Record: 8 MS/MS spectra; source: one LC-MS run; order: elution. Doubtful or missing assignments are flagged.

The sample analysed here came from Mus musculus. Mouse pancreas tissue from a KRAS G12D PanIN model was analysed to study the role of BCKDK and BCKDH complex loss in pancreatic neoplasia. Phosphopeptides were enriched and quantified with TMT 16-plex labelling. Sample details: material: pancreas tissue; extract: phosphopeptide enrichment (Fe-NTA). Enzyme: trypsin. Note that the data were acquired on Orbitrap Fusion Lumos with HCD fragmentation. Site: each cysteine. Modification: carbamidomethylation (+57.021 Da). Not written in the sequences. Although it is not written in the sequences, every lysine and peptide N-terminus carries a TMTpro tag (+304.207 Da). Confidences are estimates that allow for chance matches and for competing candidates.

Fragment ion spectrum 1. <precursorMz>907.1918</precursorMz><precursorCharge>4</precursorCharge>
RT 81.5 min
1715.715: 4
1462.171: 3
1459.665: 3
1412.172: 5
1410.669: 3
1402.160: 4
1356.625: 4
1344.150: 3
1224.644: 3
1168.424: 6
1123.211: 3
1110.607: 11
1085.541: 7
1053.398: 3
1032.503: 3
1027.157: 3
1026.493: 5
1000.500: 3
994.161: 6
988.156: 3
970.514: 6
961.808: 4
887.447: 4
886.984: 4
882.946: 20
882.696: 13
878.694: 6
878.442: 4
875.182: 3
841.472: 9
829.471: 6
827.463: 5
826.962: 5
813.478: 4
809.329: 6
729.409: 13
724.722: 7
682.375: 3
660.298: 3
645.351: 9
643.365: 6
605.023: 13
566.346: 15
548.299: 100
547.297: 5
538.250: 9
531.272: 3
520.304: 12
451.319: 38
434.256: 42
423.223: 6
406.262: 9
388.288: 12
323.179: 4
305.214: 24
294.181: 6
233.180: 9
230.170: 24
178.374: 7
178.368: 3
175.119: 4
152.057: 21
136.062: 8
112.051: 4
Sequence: ENPPVEDSS(ph)DEDDKRNPGNLYDK, probability 0.50 or ENPPVEDS(ph)SDEDDKRNPGNLYDK, probability 0.45
Peak assignments, assuming the first:
1715.715: 4 <b13-H3PO4>
1462.171: 3 <?>
1459.665: 3 <?>
1412.172: 5 <?>
1410.669: 3 <?>
1402.160: 4 <?>
1356.625: 4 <b10-H3PO4>
1344.150: 3 <y18-H3PO4++>
1224.644: 3 <y8>
1168.424: 6 <?>
1123.211: 3 <?>
1110.607: 11 <y7>
1085.541: 7 <b7>
1053.398: 3 <?>
1032.503: 3 <?>
1027.157: 3 <?>
1026.493: 5 <?>
1000.500: 3 <?>
994.161: 6 <?>
988.156: 3 <?>
970.514: 6 <b6>
961.808: 4 <?>
887.447: 4 <?>
886.984: 4 <?>
882.946: 20 <p-H3PO4++++ isotope>
882.696: 13 <p-H3PO4++++>
878.694: 6 <?>
878.442: 4 <?>
875.182: 3 <?>
841.472: 9 <b5>
829.471: 6 <?>
827.463: 5 <?>
826.962: 5 <?>
813.478: 4 <a5>
809.329: 6 <?>
729.409: 13 <y3>
724.722: 7 <y13+++>
682.375: 3 <?>
660.298: 3 <internal PGNLYD>
645.351: 9 <b3>
643.365: 6 <y11+++>
605.023: 13 <y10+++>
566.346: 15 <y2>
548.299: 100 <b2>
547.297: 5 <y7-NH3++>
538.250: 9 <internal PPVED>
531.272: 3 <b2-NH3>
520.304: 12 <a2>
451.319: 38 <y1>
434.256: 42 <b1>
423.223: 6 <internal PPVE>
406.262: 9 <a1>
388.288: 12 <?>
323.179: 4 <?>
305.214: 24 <cleaved tag>
294.181: 6 <internal PPV>
233.180: 9 <?>
230.170: 24 <?>
178.374: 7 <?>
178.368: 3 <?>
175.119: 4 <?>
152.057: 21 <?>
136.062: 8 <?>
112.051: 4 <?>

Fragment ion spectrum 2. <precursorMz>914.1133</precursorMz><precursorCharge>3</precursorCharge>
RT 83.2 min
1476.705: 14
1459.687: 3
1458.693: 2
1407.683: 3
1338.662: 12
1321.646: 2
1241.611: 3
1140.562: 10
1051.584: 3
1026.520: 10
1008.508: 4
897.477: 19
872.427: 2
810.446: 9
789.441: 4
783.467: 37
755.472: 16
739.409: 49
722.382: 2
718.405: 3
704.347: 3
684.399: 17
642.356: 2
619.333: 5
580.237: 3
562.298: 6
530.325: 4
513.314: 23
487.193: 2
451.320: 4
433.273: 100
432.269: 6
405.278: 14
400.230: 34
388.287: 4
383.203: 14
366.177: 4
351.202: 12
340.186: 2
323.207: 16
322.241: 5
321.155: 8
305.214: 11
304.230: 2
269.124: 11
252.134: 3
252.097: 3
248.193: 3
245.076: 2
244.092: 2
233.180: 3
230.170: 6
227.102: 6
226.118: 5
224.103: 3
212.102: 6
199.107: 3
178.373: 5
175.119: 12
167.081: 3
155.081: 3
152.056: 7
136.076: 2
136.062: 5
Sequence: QPPGVPNGPSS(ph)PTNESAPELPQR, probability 0.95
Mods: phosphorylation on S11
Error: -0.3 ppm
Share of listed intensity explained: 79%
Order not fixed by the main ion series: P3-G4, P6-G8, P9-S11, P21-Q22
Peak assignments:
1476.705: 14 <?>
1459.687: 3 <?>
1458.693: 2 <?>
1407.683: 3 <y13-H3PO4>
1338.662: 12 <y12>
1321.646: 2 <y12-NH3>
1241.611: 3 <y11>
1140.562: 10 <y10>
1051.584: 3 <b8>
1026.520: 10 <y9>
1008.508: 4 <y9-H2O>
897.477: 19 <y8>
872.427: 2 <?>
810.446: 9 <y7>
789.441: 4 <?>
783.467: 37 <b5>
755.472: 16 <a5>
739.409: 49 <y6>
722.382: 2 <y6-NH3>
718.405: 3 <?>
704.347: 3 <y13-H3PO4++>
684.399: 17 <b4>
642.356: 2 <y5>
619.333: 5 <?>
580.237: 3 <?>
562.298: 6 <internal PPGVPN>
530.325: 4 <b2>
513.314: 23 <y4>
487.193: 2 <?>
451.320: 4 <?>
433.273: 100 <b1>
432.269: 6 <?>
405.278: 14 <a1>
400.230: 34 <y3>
388.287: 4 <?>
383.203: 14 <y3-NH3>
366.177: 4 <internal PNGP>
351.202: 12 <internal PPGV>
340.186: 2 <internal PEL>
323.207: 16 <?>
322.241: 5 <?>
321.155: 8 <?>
305.214: 11 <cleaved tag>
304.230: 2 <?>
269.124: 11 <internal PNG>
252.134: 3 <internal PPG>
252.097: 3 <?>
248.193: 3 <?>
245.076: 2 <?>
244.092: 2 <internal NE>
233.180: 3 <?>
230.170: 6 <?>
227.102: 6 <internal PE>
226.118: 5 <internal PQ>
224.103: 3 <?>
212.102: 6 <internal PN>
199.107: 3 <internal PT>
178.373: 5 <?>
175.119: 12 <y1>
167.081: 3 <?>
155.081: 3 <internal PG>
152.056: 7 <?>
136.076: 2 <?>
136.062: 5 <?>

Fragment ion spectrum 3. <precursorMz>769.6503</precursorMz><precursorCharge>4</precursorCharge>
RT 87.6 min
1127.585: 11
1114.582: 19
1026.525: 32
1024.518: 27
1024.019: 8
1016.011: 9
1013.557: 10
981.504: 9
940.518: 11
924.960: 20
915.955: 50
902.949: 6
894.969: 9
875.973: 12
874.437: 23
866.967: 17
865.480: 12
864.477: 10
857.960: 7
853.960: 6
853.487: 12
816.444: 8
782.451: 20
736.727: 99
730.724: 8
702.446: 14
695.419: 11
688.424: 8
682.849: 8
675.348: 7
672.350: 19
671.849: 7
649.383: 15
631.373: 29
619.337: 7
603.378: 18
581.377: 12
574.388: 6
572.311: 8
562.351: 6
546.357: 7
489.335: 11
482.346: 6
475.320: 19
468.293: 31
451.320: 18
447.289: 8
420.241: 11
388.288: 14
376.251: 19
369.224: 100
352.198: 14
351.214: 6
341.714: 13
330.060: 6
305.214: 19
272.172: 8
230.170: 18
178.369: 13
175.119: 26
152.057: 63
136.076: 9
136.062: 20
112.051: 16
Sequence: AVSSPPTS(ph)PRPGSAATISSSASNIVPPR, probability 0.65 or AVSSPPT(ph)SPRPGSAATISSSASNIVPPR, probability 0.15 or AVSS(ph)PPTSPRPGSAATISSSASNIVPPR, probability 0.10
Peak assignments, assuming the first:
1127.585: 11 <?>
1114.582: 19 <y11>
1026.525: 32 <?>
1024.518: 27 <?>
1024.019: 8 <?>
1016.011: 9 <b18-H2O++>
1013.557: 10 <b8-H3PO4>
981.504: 9 <b17++>
940.518: 11 <y9>
924.960: 20 <b16++>
915.955: 50 <b16-H2O++>
902.949: 6 <?>
894.969: 9 <?>
875.973: 12 <b16-H3PO4++>
874.437: 23 <b15++>
866.967: 17 <?>
865.480: 12 <?>
864.477: 10 <?>
857.960: 7 <?>
853.960: 6 <?>
853.487: 12 <y8>
816.444: 8 <?>
782.451: 20 <y7>
736.727: 99 <?>
730.724: 8 <?>
702.446: 14 <?>
695.419: 11 <y6>
688.424: 8 <?>
682.849: 8 <b10++>
675.348: 7 <?>
672.350: 19 <?>
671.849: 7 <?>
649.383: 15 <b4>
631.373: 29 <b4-H2O>
619.337: 7 <?>
603.378: 18 <?>
581.377: 12 <y5>
574.388: 6 <?>
572.311: 8 <?>
562.351: 6 <b3>
546.357: 7 <?>
489.335: 11 <?>
482.346: 6 <?>
475.320: 19 <b2>
468.293: 31 <y4>
451.320: 18 <?>
447.289: 8 <?>
420.241: 11 <?>
388.288: 14 <?>
376.251: 19 <b1>
369.224: 100 <y3>
352.198: 14 <y3-NH3>
351.214: 6 <y3-H2O>
341.714: 13 <?>
330.060: 6 <?>
305.214: 19 <cleaved tag>
272.172: 8 <y2>
230.170: 18 <?>
178.369: 13 <?>
175.119: 26 <y1>
152.057: 63 <?>
136.076: 9 <?>
136.062: 20 <?>
112.051: 16 <?>

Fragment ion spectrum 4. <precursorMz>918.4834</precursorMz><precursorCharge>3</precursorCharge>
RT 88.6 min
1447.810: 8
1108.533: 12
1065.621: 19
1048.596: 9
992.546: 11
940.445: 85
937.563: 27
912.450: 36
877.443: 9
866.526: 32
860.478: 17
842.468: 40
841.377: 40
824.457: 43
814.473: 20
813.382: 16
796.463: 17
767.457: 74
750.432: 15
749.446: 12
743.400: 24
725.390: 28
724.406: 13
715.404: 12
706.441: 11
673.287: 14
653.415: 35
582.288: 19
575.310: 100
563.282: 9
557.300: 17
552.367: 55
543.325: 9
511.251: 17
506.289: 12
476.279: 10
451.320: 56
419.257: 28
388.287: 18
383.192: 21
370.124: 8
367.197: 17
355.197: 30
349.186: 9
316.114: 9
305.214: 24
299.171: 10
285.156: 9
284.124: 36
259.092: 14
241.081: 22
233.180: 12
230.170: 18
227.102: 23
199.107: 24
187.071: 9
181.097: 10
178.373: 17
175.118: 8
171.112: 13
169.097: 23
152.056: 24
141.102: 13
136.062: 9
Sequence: NSS(ph)PAVPAPTPEGVQAVNTTK, probability 0.98
Mods: phosphorylation on S3
Error: -0.4 ppm
Share of listed intensity explained: 73%
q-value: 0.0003
Order not fixed by the main ion series: P7-A8, P9-T10, P11-V14
Peak assignments:
1447.810: 8 <y11>
1108.533: 12 <b8>
1065.621: 19 <y7>
1048.596: 9 <y7-NH3>
992.546: 11 <y17++>
940.445: 85 <b6>
937.563: 27 <y6>
912.450: 36 <a6>
877.443: 9 <?>
866.526: 32 <y5>
860.478: 17 <?>
842.468: 40 <b6-H3PO4>
841.377: 40 <b5>
824.457: 43 <?>
814.473: 20 <?>
813.382: 16 <a5>
796.463: 17 <?>
767.457: 74 <y4>
750.432: 15 <y4-NH3>
749.446: 12 <y4-H2O>
743.400: 24 <b5-H3PO4>
725.390: 28 <?>
724.406: 13 <y11++>
715.404: 12 <y11-H2O++>
706.441: 11 <?>
673.287: 14 <b3>
653.415: 35 <y3>
582.288: 19 <internal PEGVQA>
575.310: 100 <b3-H3PO4>
563.282: 9 <?>
557.300: 17 <?>
552.367: 55 <y2>
543.325: 9 <?>
511.251: 17 <internal PEGVQ>
506.289: 12 <b2>
476.279: 10 <?>
451.320: 56 <y1>
419.257: 28 <b1>
388.287: 18 <?>
383.192: 21 <internal PEGV>
370.124: 8 <?>
367.197: 17 <internal PAPT>
355.197: 30 <?>
349.186: 9 <?>
316.114: 9 <?>
305.214: 24 <cleaved tag>
299.171: 10 <internal VQA>
285.156: 9 <internal GVQ>
284.124: 36 <internal PEG>
259.092: 14 <?>
241.081: 22 <?>
233.180: 12 <?>
230.170: 18 <?>
227.102: 23 <internal PE>
199.107: 24 <internal PT>
187.071: 9 <internal EG>
181.097: 10 <internal PT-H2O>
178.373: 17 <?>
175.118: 8 <?>
171.112: 13 <internal AV>
169.097: 23 <internal PA>
152.056: 24 <?>
141.102: 13 <internal PA-CO>
136.062: 9 <?>

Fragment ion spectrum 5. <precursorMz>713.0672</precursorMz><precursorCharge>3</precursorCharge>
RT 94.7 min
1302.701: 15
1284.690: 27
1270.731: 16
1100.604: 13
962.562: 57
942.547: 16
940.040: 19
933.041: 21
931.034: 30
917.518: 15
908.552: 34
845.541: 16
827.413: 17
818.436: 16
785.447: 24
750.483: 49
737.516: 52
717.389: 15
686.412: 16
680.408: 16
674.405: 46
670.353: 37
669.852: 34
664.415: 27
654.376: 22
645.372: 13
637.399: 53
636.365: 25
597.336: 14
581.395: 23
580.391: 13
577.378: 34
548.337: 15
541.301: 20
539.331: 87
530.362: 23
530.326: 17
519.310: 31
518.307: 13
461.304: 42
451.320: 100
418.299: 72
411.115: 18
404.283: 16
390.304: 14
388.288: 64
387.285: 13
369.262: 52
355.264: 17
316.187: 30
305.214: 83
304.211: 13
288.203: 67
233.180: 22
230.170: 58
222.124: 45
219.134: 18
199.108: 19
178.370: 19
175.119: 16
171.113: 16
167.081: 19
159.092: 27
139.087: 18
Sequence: KPSSS(ph)PDLWK, probability 0.85 or KPSS(ph)SPDLWK, probability 0.10
Mods: phosphorylation on S5
Error: -0.2 ppm
Share of listed intensity explained: 34%
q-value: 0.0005
Order not fixed by the main ion series: P2-S3, S4-S5, P6-D7
Peak assignments, assuming the first:
1302.701: 15 <y9-H3PO4>
1284.690: 27 <?>
1270.731: 16 <?>
1100.604: 13 <?>
962.562: 57 <y5>
942.547: 16 <?>
940.040: 19 <?>
933.041: 21 <?>
931.034: 30 <?>
917.518: 15 <?>
908.552: 34 <?>
845.541: 16 <?>
827.413: 17 <?>
818.436: 16 <?>
785.447: 24 <?>
750.483: 49 <y3>
737.516: 52 <b1>
717.389: 15 <?>
686.412: 16 <?>
680.408: 16 <p-H3PO4+++>
674.405: 46 <?>
670.353: 37 <?>
669.852: 34 <?>
664.415: 27 <?>
654.376: 22 <?>
645.372: 13 <b7-H3PO4++>
637.399: 53 <y2>
636.365: 25 <?>
597.336: 14 <?>
581.395: 23 <?>
580.391: 13 <?>
577.378: 34 <?>
548.337: 15 <?>
541.301: 20 <?>
539.331: 87 <b5-H3PO4++>
530.362: 23 <?>
530.326: 17 <?>
519.310: 31 <?>
518.307: 13 <?>
461.304: 42 <b3++>
451.320: 100 <y1>
418.299: 72 <?>
411.115: 18 <?>
404.283: 16 <?>
390.304: 14 <?>
388.288: 64 <?>
387.285: 13 <?>
369.262: 52 <b1++>
355.264: 17 <?>
316.187: 30 <?>
305.214: 83 <cleaved tag>
304.211: 13 <?>
288.203: 67 <?>
233.180: 22 <?>
230.170: 58 <?>
222.124: 45 <?>
219.134: 18 <?>
199.108: 19 <?>
178.370: 19 <?>
175.119: 16 <?>
171.113: 16 <?>
167.081: 19 <?>
159.092: 27 <Imm-W>
139.087: 18 <?>

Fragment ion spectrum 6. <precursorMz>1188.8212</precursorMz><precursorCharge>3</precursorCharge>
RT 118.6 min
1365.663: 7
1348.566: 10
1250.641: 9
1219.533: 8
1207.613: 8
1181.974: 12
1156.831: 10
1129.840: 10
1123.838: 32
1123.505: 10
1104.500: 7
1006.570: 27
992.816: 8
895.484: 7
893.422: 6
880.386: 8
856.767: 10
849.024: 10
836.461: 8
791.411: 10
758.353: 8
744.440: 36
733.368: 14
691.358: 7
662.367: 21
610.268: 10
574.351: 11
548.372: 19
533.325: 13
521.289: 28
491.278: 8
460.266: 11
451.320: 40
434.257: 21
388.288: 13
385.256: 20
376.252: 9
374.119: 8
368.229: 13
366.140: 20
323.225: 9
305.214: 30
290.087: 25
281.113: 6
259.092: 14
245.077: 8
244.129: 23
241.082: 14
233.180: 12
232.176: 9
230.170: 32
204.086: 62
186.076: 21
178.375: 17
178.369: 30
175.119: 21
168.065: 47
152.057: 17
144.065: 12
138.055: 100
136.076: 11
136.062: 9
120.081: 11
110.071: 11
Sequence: ADEAT(ph)AGGSRS(ph)EDEDEDDEDYVPYVPLR, probability 0.40 or ADEAT(ph)AGGS(ph)RSEDEDEDDEDYVPYVPLR, probability 0.40 or ADEATAGGS(ph)RS(ph)EDEDEDDEDYVPYVPLR, probability 0.05
Peak assignments, assuming the first:
1365.663: 7 <y11>
1348.566: 10 <?>
1250.641: 9 <y10>
1219.533: 8 <?>
1207.613: 8 <?>
1181.974: 12 <?>
1156.831: 10 <?>
1129.840: 10 <?>
1123.838: 32 <?>
1123.505: 10 <?>
1104.500: 7 <?>
1006.570: 27 <y8>
992.816: 8 <?>
895.484: 7 <?>
893.422: 6 <?>
880.386: 8 <?>
856.767: 10 <?>
849.024: 10 <?>
836.461: 8 <?>
791.411: 10 <?>
758.353: 8 <?>
744.440: 36 <y6>
733.368: 14 <?>
691.358: 7 <b4>
662.367: 21 <?>
610.268: 10 <?>
574.351: 11 <?>
548.372: 19 <?>
533.325: 13 <?>
521.289: 28 <?>
491.278: 8 <b2>
460.266: 11 <?>
451.320: 40 <?>
434.257: 21 <?>
388.288: 13 <?>
385.256: 20 <y3>
376.252: 9 <b1>
374.119: 8 <?>
368.229: 13 <y3-NH3>
366.140: 20 <?>
323.225: 9 <?>
305.214: 30 <cleaved tag>
290.087: 25 <?>
281.113: 6 <?>
259.092: 14 <?>
245.077: 8 <?>
244.129: 23 <?>
241.082: 14 <?>
233.180: 12 <?>
232.176: 9 <?>
230.170: 32 <?>
204.086: 62 <?>
186.076: 21 <?>
178.375: 17 <?>
178.369: 30 <?>
175.119: 21 <y1>
168.065: 47 <?>
152.057: 17 <?>
144.065: 12 <?>
138.055: 100 <?>
136.076: 11 <Imm-Y>
136.062: 9 <?>
120.081: 11 <?>
110.071: 11 <?>

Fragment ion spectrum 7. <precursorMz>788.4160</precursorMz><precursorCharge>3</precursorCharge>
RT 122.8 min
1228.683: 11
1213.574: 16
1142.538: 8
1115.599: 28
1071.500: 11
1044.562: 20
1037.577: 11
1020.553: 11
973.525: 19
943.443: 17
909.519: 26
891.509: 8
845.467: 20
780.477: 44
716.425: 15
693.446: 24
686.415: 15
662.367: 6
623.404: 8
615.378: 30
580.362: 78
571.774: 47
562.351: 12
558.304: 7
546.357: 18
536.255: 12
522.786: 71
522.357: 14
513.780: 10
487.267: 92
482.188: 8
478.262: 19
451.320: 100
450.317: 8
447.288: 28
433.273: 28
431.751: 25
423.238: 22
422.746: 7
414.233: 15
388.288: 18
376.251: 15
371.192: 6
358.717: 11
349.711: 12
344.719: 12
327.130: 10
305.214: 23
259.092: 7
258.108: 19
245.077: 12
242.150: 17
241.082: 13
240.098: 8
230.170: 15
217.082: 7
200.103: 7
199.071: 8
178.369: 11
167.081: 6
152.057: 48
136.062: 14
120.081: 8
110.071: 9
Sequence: QLS(ph)TEQAALQESLEK, probability 0.95
Mods: phosphorylation on S3
Error: -0.7 ppm
Share of listed intensity explained: 51%
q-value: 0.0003
Order not fixed by the main ion series: S3-E5
Peak assignments:
1228.683: 11 <b9-H3PO4>
1213.574: 16 <b8>
1142.538: 8 <b7>
1115.599: 28 <b8-H3PO4>
1071.500: 11 <b6>
1044.562: 20 <b7-H3PO4>
1037.577: 11 <y6>
1020.553: 11 <y6-NH3>
973.525: 19 <b6-H3PO4>
943.443: 17 <b5>
909.519: 26 <y5>
891.509: 8 <y5-H2O>
845.467: 20 <b5-H3PO4>
780.477: 44 <y4>
716.425: 15 <b4-H3PO4>
693.446: 24 <y3>
686.415: 15 <?>
662.367: 6 <?>
623.404: 8 <?>
615.378: 30 <b3-H3PO4>
580.362: 78 <y2>
571.774: 47 <?>
562.351: 12 <y2-H2O>
558.304: 7 <?>
546.357: 18 <b2>
536.255: 12 <?>
522.786: 71 <?>
522.357: 14 <?>
513.780: 10 <?>
487.267: 92 <?>
482.188: 8 <?>
478.262: 19 <?>
451.320: 100 <y1>
450.317: 8 <?>
447.288: 28 <?>
433.273: 28 <b1>
431.751: 25 <?>
423.238: 22 <?>
422.746: 7 <?>
414.233: 15 <?>
388.288: 18 <?>
376.251: 15 <?>
371.192: 6 <internal LQE>
358.717: 11 <?>
349.711: 12 <?>
344.719: 12 <?>
327.130: 10 <?>
305.214: 23 <cleaved tag>
259.092: 7 <?>
258.108: 19 <internal EQ>
245.077: 12 <?>
242.150: 17 <internal LQ>
241.082: 13 <?>
240.098: 8 <internal EQ-H2O>
230.170: 15 <?>
217.082: 7 <internal ES>
200.103: 7 <internal QA>
199.071: 8 <internal ES-H2O>
178.369: 11 <?>
167.081: 6 <?>
152.057: 48 <?>
136.062: 14 <?>
120.081: 8 <?>
110.071: 9 <?>

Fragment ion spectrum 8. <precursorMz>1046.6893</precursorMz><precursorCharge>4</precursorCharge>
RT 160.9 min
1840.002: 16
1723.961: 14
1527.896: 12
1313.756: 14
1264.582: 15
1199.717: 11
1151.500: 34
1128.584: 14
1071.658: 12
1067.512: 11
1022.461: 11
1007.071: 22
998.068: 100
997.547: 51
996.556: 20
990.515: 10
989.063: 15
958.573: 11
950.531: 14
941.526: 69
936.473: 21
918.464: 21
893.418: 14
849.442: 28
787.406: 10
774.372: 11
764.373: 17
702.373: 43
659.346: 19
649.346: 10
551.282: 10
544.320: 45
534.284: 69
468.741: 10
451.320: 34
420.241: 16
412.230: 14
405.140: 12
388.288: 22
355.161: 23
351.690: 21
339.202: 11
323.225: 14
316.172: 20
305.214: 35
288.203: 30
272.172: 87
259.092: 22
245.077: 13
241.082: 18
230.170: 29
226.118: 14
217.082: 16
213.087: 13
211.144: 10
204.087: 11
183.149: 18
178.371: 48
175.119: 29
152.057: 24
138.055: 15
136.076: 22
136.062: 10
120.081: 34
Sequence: DNPAFSMLNDSDDDVIY(ph)GSDY(ph)EEMPLQNGQAIR, probability 0.30 or DNPAFSMLNDS(ph)DDDVIYGS(ph)DYEEMPLQNGQAIR, probability 0.20 or DNPAFSMLNDS(ph)DDDVIYGSDY(ph)EEMPLQNGQAIR, probability 0.15 or DNPAFSMLNDS(ph)DDDVIY(ph)GSDYEEMPLQNGQAIR, probability 0.10
Peak assignments, assuming the first:
1840.002: 16 <?>
1723.961: 14 <?>
1527.896: 12 <?>
1313.756: 14 <?>
1264.582: 15 <?>
1199.717: 11 <?>
1151.500: 34 <?>
1128.584: 14 <?>
1071.658: 12 <?>
1067.512: 11 <b7>
1022.461: 11 <?>
1007.071: 22 <?>
998.068: 100 <?>
997.547: 51 <?>
996.556: 20 <y9>
990.515: 10 <?>
989.063: 15 <?>
958.573: 11 <?>
950.531: 14 <?>
941.526: 69 <?>
936.473: 21 <b6>
918.464: 21 <b6-H2O>
893.418: 14 <?>
849.442: 28 <b5>
787.406: 10 <?>
774.372: 11 <?>
764.373: 17 <?>
702.373: 43 <b4>
659.346: 19 <?>
649.346: 10 <?>
551.282: 10 <?>
544.320: 45 <y5>
534.284: 69 <b2>
468.741: 10 <?>
451.320: 34 <?>
420.241: 16 <b1>
412.230: 14 <?>
405.140: 12 <?>
388.288: 22 <?>
355.161: 23 <?>
351.690: 21 <?>
339.202: 11 <internal PLQ>
323.225: 14 <?>
316.172: 20 <?>
305.214: 35 <cleaved tag>
288.203: 30 <y2>
272.172: 87 <?>
259.092: 22 <?>
245.077: 13 <?>
241.082: 18 <?>
230.170: 29 <?>
226.118: 14 <?>
217.082: 16 <?>
213.087: 13 <?>
211.144: 10 <?>
204.087: 11 <?>
183.149: 18 <?>
178.371: 48 <?>
175.119: 29 <y1>
152.057: 24 <?>
138.055: 15 <?>
136.076: 22 <Imm-Y>
136.062: 10 <?>
120.081: 34 <Imm-F>